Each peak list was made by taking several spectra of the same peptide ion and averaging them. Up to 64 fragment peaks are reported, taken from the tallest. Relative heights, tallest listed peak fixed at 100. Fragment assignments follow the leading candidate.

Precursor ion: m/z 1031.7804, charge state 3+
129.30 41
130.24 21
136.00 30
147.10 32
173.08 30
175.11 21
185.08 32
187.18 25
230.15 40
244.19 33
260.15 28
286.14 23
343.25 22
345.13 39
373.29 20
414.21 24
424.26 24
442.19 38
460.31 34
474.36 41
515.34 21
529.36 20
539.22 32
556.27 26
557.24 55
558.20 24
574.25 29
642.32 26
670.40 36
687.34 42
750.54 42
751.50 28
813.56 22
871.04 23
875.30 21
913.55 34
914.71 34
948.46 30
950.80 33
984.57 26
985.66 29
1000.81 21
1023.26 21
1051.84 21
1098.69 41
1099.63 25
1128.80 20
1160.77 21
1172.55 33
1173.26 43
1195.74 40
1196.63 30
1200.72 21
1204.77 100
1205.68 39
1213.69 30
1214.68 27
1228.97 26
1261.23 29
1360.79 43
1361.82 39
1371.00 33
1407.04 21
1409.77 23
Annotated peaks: 147.10 [y1] | 260.15 [y2] | 373.29 [y3] | 187.18 [y3++] | 474.36 [y4] | 750.54 [y6] | 913.55 [y7] | 984.57 [y8] | 1098.69 [y9] | 1213.69 [y10] | 1360.79 [y11] | 950.80 [y16++] | 1051.84 [y18++] | 1160.77 [y20++] | 173.08 [b2] | 230.15 [b3] | 345.13 [b4] | 460.31 [b5] | 574.25 [b6] | 687.34 [b7] | 1172.55 [b22++] | 442.19 [b5-H2O] | 556.27 [b6-H2O] | 557.24 [b6-NH3] | 136.00 [immonium Y] | 558.20 [b6-NH3 isotope] | 1099.63 [y9 isotope] | 1214.68 [y10 isotope] | 1361.82 [y11 isotope]
Sequences that fit:
* DGGDDNISAM(ox)DSHTSDVFDNAYFETLIK (prob. 99%)
Matched intensity: 48%; Bonds covered: 19 of 27; Stretches of unproven order: D1-G2, A9-M10, D11-S12, H13-V17, F23-E24

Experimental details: Species sampled: Zea mays. Spectra were acquired by HCD fragmentation. Low-resolution MS/MS; allow 0.5 m/z on fragment masses.